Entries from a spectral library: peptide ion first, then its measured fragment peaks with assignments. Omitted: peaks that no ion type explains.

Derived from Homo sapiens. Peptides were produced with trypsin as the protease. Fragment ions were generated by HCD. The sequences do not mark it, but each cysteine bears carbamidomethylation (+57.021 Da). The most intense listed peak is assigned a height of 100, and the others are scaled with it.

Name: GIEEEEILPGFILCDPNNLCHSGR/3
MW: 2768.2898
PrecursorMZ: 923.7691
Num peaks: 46
231.0977 3 int EE-CO
232.1407 5 y2
241.0821 17 int EE-H2O
243.1344 7 int IE
259.0927 23 int EE
300.1560 9 b3
302.1501 24 y3-NH3
319.1731 9 y3
354.1662 4 int IEE-H2O
370.1248 11 int EEE-H2O
372.1763 8 int IEE
388.1353 14 int EEE
411.1857 4 b4-H2O
415.2345 21 int LPGF
429.1987 7 b4
456.2346 10 y4
501.2220 4 int IEEE
517.1783 6 int EEEE
527.7462 7 y9++
528.3209 16 int PGFIL
530.2478 3 a5
540.2311 5 b5-H2O
558.2400 5 b5
616.2629 12 y5
669.2692 4 b6-H2O
687.2827 12 b6
721.8183 6 y12++
729.3468 5 y6
778.3613 5 y13++
800.3676 12 b7
843.3898 5 y7
880.4026 5 y15++
913.4531 3 b8
919.9280 4 y16-H2O++
920.4211 10 y16-NH3++
928.9322 79 y16++
976.9595 3 y17-NH3++
985.4738 22 y17++
1037.4603 6 y9-NH3
1054.4860 100 y9
1169.5125 19 y10
1329.5455 32 y11
1442.6289 28 y12
1555.7119 8 y13
1759.8092 4 y15
1856.8672 12 y16
Conf.: 99%

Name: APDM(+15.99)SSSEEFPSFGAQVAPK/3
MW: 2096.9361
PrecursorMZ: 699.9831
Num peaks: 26
147.1132 47 y1
157.0973 32 int PS-CO
167.0817 20 int PS-H2O
171.1131 19 int VA
185.0927 38 int PS
213.0883 15 int PD
226.1547 18 y2-H2O
244.1662 82 y2
257.1250 13 int GAQ
268.1660 59 int VAP
315.2032 41 y3
360.1229 25 int PDM(+15.99)
431.1572 14 b4
447.1541 14 int PDM(+15.99)S
501.2763 75 y10++
588.2806 18 int PSFGAQ
613.3726 16 y6
670.3919 79 y7
817.4603 73 y8
821.3009 36 b8
904.4919 92 y9
932.3268 21 b9-H2O
950.3407 93 b9
983.5416 21 y10-H2O
1001.5432 100 y10
1097.4027 33 b10
Conf.: 99%

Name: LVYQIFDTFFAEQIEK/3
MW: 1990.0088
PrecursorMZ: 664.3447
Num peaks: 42
147.1133 21 y1
185.1654 54 a2
191.1188 15 int FA-CO
201.0889 11 int AE
213.1602 32 b2
214.1571 10 int QI-CO
219.1140 15 int FA
233.1655 7 int IF-CO
240.0985 9 int EQ-H2O
242.1500 11 int QI
258.1097 13 int EQ
258.1458 20 y2-H2O
261.1609 8 int IF
263.1039 11 int FD
276.1567 20 y2
292.1301 67 int YQ
329.1465 27 int AEQ
346.1401 14 int FDT-H2O
348.1569 8 int FAE
353.1826 10 int EQI-H2O
364.1526 9 int FDT
371.1960 7 int EQI
389.2415 23 y3
391.1980 14 int VYQ
405.2144 17 int YQI
442.2310 8 int AEQI
476.2140 17 int FAEQ
499.2878 7 y4-H2O
500.2773 15 y4-NH3
504.2859 29 b4
517.2979 20 y4
617.3673 18 b5
628.3362 11 y5-H2O
646.3428 41 y5
717.3798 86 y6
764.4341 9 b6
864.4479 100 y7
962.5001 8 b8-H2O
980.5090 8 b8
1011.5116 15 y8
1227.5935 6 y10
1374.6646 7 y11
Conf.: 99%

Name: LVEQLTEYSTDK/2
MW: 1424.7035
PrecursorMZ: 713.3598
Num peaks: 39
101.0718 6 imm. Q
102.0556 7 imm. E
129.1027 11 y1-H2O
130.0866 6 y1-NH3
136.0762 5 imm. Y
147.1132 13 y1
185.1654 100 a2
197.1288 3 int LT-H2O
201.1241 5 int VE-CO
213.0873 3 int TE-H2O
213.1603 48 b2
215.1395 4 int LT
229.1181 7 int VE
231.0975 5 int TE
240.0986 21 int EQ-H2O
242.1499 3 int QL
258.1093 17 int EQ
262.1408 8 y2
342.2034 9 b3
353.1832 7 int EQL-H2O
357.1780 6 int VEQ
363.1880 10 y3
371.1939 4 int EQL
394.1640 3 int TEY
450.2211 23 y4
470.2634 6 b4
533.7565 4 y9-H2O++
595.2708 2 y5-H2O
613.2844 27 y5
724.3184 4 y6-H2O
742.3273 17 y6
843.3749 48 y7
938.4461 3 y8-H2O
956.4595 27 y8
1066.5026 3 y9-H2O
1067.4941 10 y9-NH3
1084.5201 9 y9
1195.5465 7 y10-H2O
1213.5614 24 y10
Conf.: 99%